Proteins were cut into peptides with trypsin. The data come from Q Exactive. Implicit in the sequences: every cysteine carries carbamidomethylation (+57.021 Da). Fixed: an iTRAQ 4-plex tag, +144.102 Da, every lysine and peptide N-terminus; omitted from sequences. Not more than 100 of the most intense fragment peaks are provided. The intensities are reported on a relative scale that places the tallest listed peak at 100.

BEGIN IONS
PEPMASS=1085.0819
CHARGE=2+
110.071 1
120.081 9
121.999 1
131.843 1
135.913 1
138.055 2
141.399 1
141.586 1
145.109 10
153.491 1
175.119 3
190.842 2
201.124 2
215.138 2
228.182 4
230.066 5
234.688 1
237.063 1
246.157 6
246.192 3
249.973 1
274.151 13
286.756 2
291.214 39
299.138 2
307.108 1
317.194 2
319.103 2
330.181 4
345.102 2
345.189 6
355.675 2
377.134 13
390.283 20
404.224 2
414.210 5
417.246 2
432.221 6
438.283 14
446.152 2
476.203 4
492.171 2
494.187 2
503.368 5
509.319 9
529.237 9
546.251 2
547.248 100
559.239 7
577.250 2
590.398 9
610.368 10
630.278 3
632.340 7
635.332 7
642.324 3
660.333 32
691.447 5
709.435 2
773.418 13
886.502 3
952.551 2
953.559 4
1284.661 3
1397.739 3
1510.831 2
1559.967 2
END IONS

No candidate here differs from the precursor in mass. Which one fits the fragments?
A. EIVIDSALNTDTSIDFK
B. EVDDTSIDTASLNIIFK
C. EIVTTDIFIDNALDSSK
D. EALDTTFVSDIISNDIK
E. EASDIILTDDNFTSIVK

EASDIILTDDNFTSIVK, candidate E.

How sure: 99%
Peak assignments: [(120.081, "imm(F)"), (145.109, "tag ion"), (201.124, "int SI"), (215.138, "int LT"), (246.157, "a1"), (274.151, "b1"), (291.214, "y1"), (317.194, "a2"), (345.102, "int DDN"), (345.189, "b2"), (390.283, "y2"), (404.224, "a3"), (414.210, "b3-H2O"), (432.221, "b3"), (446.152, "int TDDN"), (492.171, "int DDNF"), (503.368, "y3"), (529.237, "b4-H2O"), (547.248, "b4"), (590.398, "y4"), (632.340, "a5"), (660.333, "b5"), (691.447, "y5"), (773.418, "b6"), (886.502, "b7"), (952.551, "y7")]